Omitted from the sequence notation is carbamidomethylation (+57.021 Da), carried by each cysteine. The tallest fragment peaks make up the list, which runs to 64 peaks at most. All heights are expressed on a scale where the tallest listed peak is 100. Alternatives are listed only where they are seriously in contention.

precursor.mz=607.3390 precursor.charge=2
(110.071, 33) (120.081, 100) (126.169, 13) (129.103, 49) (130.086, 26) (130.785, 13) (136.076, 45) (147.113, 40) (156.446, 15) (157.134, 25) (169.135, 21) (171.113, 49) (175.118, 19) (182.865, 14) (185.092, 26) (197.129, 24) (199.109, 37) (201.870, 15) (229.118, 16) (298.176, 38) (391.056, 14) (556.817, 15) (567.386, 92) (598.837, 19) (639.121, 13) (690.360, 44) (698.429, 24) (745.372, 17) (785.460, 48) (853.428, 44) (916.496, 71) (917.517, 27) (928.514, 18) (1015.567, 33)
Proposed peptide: TPVMSMPPLLK
How sure: 0.99
Alternative assignments: none
Modifications: none; Calculated monoisotopic mass: 1212.6610 Da; Explained intensity: 52%; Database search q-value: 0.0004; Protein match: NADH-ubiquinone oxidoreductase chain 5 (ND5, A0A6C0SSE5); Species: Scophthalmus maximus; Measured neutral mass: 1212.663 Da; Order taken from the database: P7-L10
Ions assigned: y1-18 129.103, y1-17 130.086, y1 147.113, int PV-28 169.135, a2 171.113, int PV 197.129, b2 199.109, b3 298.176, y10^2 556.817, y5 567.386, y6 698.429, y7 785.460, y8 916.496, y9 1015.567

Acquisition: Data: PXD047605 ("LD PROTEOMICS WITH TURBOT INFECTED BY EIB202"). Source organism: Scophthalmus maximus. Sample details: material: liver lipid droplets; time: 48 hours post-injection; treatment: PBS injection (control). Protein digestion was performed with trypsin. Instrument used: Q Exactive HF. Fragmentation used: HCD.